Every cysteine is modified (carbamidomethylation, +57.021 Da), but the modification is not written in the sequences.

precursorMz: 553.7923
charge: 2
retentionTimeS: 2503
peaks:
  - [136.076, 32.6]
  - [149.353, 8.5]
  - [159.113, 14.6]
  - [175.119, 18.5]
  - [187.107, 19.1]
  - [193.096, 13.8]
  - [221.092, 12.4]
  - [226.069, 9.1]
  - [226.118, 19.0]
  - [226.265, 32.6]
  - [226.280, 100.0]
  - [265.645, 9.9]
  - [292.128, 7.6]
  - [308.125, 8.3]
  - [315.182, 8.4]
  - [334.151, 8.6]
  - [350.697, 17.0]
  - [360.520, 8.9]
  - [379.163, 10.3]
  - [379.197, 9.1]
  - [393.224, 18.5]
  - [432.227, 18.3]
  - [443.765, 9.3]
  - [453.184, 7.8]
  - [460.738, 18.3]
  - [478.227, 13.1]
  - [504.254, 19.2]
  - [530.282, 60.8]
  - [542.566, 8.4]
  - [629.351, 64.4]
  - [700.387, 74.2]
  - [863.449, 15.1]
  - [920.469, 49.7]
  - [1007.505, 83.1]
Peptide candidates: {"VSGYAVHFAR": "99%"}
Modified residues: none; Monoisotopic mass: 1105.5669 Da; Error: +2.9 ppm; Intensity explained: 74%; Bond coverage: 8 of 9; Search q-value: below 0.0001; Stretches of unproven order: F8-A9
Fragment annotation: 175.119 = y1, 393.224 = y3, 530.282 = y4, 629.351 = y5, 315.182 = y5^2, 700.387 = y6, 350.697 = y6^2, 863.449 = y7, 432.227 = y7^2, 920.469 = y8, 460.738 = y8^2, 1007.505 = y9, 504.254 = y9^2, 187.107 = b2, 478.227 = b5, 226.118 = b3-H2O, 159.113 = a2, 193.096 = int GY-CO, 221.092 = int GY, 292.128 = int GYA, 308.125 = int SGY, 379.163 = int SGYA, 136.076 = imm(Y)

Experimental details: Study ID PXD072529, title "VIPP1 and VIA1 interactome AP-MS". Species listed for the study: Synechocystis sp. PCC 6803 and Chlamydomonas reinhardtii. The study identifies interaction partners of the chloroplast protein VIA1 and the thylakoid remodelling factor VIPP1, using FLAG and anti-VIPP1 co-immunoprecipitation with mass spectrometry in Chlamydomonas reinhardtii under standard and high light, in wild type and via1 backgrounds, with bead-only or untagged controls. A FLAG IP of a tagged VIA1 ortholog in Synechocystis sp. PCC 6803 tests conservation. The peptides result from digestion with trypsin. The experiment used HCD for fragmentation.